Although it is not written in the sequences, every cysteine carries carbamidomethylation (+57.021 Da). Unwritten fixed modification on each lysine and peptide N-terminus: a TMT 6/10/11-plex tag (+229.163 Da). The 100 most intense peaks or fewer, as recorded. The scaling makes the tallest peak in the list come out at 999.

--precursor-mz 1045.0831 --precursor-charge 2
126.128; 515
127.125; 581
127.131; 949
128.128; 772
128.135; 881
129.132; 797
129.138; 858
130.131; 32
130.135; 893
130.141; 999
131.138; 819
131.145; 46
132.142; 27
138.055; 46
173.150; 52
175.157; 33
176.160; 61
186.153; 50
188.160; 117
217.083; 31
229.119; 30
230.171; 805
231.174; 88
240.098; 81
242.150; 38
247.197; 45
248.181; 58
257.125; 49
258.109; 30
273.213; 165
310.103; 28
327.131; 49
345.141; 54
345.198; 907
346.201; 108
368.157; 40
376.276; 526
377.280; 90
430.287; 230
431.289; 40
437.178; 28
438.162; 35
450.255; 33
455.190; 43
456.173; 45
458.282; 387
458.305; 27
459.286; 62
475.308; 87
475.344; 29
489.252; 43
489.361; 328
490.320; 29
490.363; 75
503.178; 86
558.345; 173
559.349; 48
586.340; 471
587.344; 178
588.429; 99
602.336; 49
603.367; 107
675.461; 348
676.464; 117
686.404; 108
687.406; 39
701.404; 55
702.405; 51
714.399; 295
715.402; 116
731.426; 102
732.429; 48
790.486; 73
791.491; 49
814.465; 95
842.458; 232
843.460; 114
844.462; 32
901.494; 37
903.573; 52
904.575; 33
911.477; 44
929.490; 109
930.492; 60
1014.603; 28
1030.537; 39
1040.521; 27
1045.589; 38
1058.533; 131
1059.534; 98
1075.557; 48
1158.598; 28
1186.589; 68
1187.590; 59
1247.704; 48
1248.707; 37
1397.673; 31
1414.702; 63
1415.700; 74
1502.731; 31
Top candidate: DLQQQSEQLDSVLK
Certainty: near certain, 99%
Close rivals: none
Mods: only the fixed ones
Chemical formula: C84[13C]8H155N21[15N]2O31
Calculated monoisotopic mass: 2088.1468 Da
Matched intensity: 90%
Protein's organism: Mus musculus
Neutral mass: 2088.152 Da
Order not shown by the fragments: none
Assigned peaks:
376.276 y1
489.361 y2
588.429 y3
675.461 y4
790.486 y5
903.573 y6
1247.704 y9
345.198 b1
458.282 b2
586.340 b3
714.399 b4
842.458 b5
929.490 b6
1058.533 b7
1186.589 b8
1414.702 b10
1014.603 y7-NH3
911.477 b6-H2O
1040.521 b7-H2O
1397.673 b10-NH3
430.287 a2
558.345 a3
686.404 a4
814.465 a5
901.494 a6
1030.537 a7
1158.598 a8
217.083 int SE
229.119 int LD
240.098 int EQ-H2O
242.150 int LQ
257.125 int QQ
258.109 int EQ
327.131 int QSE-H2O
345.141 int QSE
230.171 whole tag
126.128 reporter
127.125 reporter
127.131 reporter
128.128 reporter
128.135 reporter
129.132 reporter
129.138 reporter
130.131 reporter
130.135 reporter
130.141 reporter
131.138 reporter
131.145 reporter
132.142 reporter isotope
231.174 whole tag isotope
346.201 b1 isotope
377.280 y1 isotope
431.289 a2 isotope
459.286 b2 isotope
490.363 y2 isotope
559.349 a3 isotope
587.344 b3 isotope
676.464 y4 isotope
687.406 a4 isotope
715.402 b4 isotope
791.491 y5 isotope
843.460 b5 isotope
844.462 b5 2nd isotope
904.575 y6 isotope
930.492 b6 isotope
1059.534 b7 isotope
1187.590 b8 isotope
1248.707 y9 isotope
1415.700 b10 isotope

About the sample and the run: Sample origin: Mus musculus. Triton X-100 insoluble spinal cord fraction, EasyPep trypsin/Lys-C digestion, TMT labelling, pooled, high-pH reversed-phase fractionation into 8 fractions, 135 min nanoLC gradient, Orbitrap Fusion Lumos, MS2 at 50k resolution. The sample: material: spinal cord, Triton X-100 insoluble fraction; extract: 0.5% Triton X-100 insoluble fraction. Proteins were proteolysed with trypsin. Mass spectrometer: Orbitrap Fusion Lumos.